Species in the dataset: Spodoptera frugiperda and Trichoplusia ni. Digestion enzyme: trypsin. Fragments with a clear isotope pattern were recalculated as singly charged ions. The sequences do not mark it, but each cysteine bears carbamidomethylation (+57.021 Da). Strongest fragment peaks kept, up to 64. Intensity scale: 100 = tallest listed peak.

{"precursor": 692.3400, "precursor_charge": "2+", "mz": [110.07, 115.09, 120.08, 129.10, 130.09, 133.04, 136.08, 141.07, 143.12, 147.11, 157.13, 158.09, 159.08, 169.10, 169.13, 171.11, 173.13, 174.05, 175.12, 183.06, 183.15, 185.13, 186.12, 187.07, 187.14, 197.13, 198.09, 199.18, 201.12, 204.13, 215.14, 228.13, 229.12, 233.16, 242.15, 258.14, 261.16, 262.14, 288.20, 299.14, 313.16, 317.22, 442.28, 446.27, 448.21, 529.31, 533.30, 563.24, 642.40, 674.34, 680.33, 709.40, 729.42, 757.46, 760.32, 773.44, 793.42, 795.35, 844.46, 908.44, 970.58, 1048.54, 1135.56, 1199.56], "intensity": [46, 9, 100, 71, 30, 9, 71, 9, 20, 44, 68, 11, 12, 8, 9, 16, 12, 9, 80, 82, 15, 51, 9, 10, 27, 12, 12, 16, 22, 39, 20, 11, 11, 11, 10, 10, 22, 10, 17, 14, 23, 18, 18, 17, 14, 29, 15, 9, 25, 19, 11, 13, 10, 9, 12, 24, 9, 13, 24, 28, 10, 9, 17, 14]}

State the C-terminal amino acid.
The residue is lysine (K).

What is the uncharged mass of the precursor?
1382.665 Da, i.e. (m/z − 1.00728) × 2.

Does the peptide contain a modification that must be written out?
Yes, report oxidation on M8.

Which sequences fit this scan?
LASGFDLM[+15.9949]SEIGK
ID confidence: 90%

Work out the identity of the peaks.
y1 at 147.11, y2 at 204.13, y3 at 317.22, y6 at 680.33, y8 at 908.44, y11 at 1199.56, b2 at 185.13, y1-H2O at 129.10, y1-NH3 at 130.09, y2-H2O at 186.12, y7-CH4SO at 729.42, y11-CH4SO at 1135.56, a2 at 157.13, imm(F) at 120.08

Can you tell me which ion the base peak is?
m/z 120.08 is assigned as imm(F), that is, the immonium ion of phenylalanine.